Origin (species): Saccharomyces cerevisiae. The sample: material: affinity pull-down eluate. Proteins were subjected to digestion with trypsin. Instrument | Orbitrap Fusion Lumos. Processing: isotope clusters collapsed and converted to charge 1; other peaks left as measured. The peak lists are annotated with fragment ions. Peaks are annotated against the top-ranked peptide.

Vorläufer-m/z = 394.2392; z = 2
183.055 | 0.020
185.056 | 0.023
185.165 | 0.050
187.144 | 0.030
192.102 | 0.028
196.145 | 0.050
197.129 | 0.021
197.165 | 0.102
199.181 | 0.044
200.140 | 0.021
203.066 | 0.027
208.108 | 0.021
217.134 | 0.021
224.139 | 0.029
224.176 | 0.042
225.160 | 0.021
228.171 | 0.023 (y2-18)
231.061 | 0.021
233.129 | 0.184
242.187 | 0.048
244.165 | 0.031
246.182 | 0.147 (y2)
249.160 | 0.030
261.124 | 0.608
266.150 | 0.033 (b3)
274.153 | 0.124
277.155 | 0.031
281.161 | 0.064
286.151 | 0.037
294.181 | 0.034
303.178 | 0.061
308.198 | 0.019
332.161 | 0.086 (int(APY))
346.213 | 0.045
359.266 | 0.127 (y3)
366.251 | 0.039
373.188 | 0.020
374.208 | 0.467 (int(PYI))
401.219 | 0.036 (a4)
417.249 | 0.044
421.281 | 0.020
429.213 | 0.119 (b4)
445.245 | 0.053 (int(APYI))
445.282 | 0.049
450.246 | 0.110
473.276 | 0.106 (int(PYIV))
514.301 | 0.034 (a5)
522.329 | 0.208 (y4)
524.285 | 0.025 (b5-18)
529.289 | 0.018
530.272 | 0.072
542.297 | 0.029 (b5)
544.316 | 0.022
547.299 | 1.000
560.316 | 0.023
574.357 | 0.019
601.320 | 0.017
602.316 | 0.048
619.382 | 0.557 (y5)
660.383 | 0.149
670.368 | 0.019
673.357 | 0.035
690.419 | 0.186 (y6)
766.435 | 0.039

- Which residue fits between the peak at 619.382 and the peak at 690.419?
  Gap: 71.037 | Match: alanine (A) | Residue mass: 71.037

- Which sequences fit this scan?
  PAPYIVK
Confidence: very strong

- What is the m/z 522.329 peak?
  m/z: 522.329 | Ion: y4 | Description: the last 4 residues (YIVK), charge 1+

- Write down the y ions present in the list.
  y2, y3, y4, y5 and y6.